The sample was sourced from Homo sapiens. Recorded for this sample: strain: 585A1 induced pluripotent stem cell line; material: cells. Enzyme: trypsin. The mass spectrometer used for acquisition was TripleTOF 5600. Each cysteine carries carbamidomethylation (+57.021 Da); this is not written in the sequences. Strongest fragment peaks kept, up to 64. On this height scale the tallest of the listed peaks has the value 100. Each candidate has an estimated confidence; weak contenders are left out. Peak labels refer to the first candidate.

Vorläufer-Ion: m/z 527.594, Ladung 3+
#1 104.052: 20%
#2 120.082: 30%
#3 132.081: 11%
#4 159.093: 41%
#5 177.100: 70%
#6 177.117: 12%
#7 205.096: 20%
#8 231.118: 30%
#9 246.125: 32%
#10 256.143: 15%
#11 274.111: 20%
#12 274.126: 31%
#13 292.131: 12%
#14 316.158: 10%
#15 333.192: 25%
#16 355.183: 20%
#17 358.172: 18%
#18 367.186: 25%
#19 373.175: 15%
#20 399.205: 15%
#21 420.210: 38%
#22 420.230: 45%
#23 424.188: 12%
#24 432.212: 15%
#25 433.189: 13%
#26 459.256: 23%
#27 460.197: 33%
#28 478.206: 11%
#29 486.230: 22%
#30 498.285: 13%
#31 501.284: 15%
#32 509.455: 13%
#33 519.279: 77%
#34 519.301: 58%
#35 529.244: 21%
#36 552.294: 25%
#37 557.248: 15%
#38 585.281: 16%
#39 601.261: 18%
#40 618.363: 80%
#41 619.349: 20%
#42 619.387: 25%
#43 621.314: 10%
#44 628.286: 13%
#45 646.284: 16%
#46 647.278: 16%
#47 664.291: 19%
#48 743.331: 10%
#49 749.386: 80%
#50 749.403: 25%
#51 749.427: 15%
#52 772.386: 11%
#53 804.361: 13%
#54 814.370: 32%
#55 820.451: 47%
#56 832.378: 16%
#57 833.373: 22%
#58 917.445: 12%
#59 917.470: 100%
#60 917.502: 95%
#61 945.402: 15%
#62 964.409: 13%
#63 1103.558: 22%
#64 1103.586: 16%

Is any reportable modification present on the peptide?
Modifications to report: none.

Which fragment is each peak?
y2 +WK at 333.19; y3 +S at 420.23; y4 +V at 519.30; y5 +V at 618.36; y6 +M at 749.40; y7 +A at 820.45; y8 +P at 917.50; y8^2+ at 459.26; y9 +W at 1103.56; y9^2+ at 552.29; b2 +GF at 205.10; b3 +S at 292.13; b4 +W at 478.21; b5 +W at 664.29; b7 +PA at 832.38; y4-H2O at 501.28; b4-H2O at 460.20; b5-H2O at 646.28; b6-H2O at 743.33; b7-H2O at 814.37; b8-H2O at 945.40; a2 at 177.10; internal MV at 231.12; internal PAMV at 399.21; M immonium at 104.05; F immonium at 120.08; W immonium at 159.09

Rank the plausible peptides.
GFSWWPAMVVSWK [99%]

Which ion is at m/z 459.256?
The signal at m/z 459.256 is annotated y8^2+: the last 8 residues (PAMVVSWK), charge 2+.